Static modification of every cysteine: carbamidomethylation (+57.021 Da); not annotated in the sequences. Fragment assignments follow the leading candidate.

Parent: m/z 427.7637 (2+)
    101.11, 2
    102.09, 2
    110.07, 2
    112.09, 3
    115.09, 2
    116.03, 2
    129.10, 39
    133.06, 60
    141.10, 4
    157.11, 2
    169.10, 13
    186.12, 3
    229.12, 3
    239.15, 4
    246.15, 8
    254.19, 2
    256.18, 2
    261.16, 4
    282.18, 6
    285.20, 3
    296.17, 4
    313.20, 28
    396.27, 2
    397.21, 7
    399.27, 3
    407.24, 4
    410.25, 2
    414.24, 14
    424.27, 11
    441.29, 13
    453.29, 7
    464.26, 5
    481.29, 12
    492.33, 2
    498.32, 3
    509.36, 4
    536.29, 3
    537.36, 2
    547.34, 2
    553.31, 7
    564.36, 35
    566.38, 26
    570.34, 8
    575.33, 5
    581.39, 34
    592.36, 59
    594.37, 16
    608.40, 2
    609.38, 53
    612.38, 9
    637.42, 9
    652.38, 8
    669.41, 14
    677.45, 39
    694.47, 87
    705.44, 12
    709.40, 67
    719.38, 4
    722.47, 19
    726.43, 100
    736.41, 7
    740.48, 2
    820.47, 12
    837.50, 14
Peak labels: 101.11 -> a1, 112.09 -> imm R-NH3, 116.03 -> y1-NH3, 133.06 -> y1, 169.10 -> b2-NH3, 186.12 -> b2, 229.12 -> y2-NH3, 246.15 -> y2, 256.18 -> internal-VR, 261.16 -> b5-NH3++, 282.18 -> internal-PAI, 313.20 -> internal-GVR, 397.21 -> y4-NH3, 410.25 -> internal-GVRP, 414.24 -> y4, 424.27 -> b4-NH3, 441.29 -> b4, 553.31 -> y5-NH3, 570.34 -> y5, 581.39 -> a6, 592.36 -> b6-NH3, 609.38 -> b6, 652.38 -> y6-NH3, 669.41 -> y6, 694.47 -> a7, 705.44 -> b7-NH3, 709.40 -> y7-NH3, 722.47 -> b7, 726.43 -> y7
Interpretation: KGVRPAIN
Match probability: 0.99
Runners-up: none
Modified residues: none
Theoretical neutral mass: 853.5134 Da
Precursor mass error: -0.6 ppm
Intensity explained: 69%
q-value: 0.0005
Source protein: ATP synthase subunit alpha, mitochondrial (atp-1, Q9XXK1)
Specificity: one end was not made by the enzyme
Order taken from the database: P5-A6

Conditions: The sample originates from Caenorhabditis elegans. The proteins were cleaved with chymotrypsin.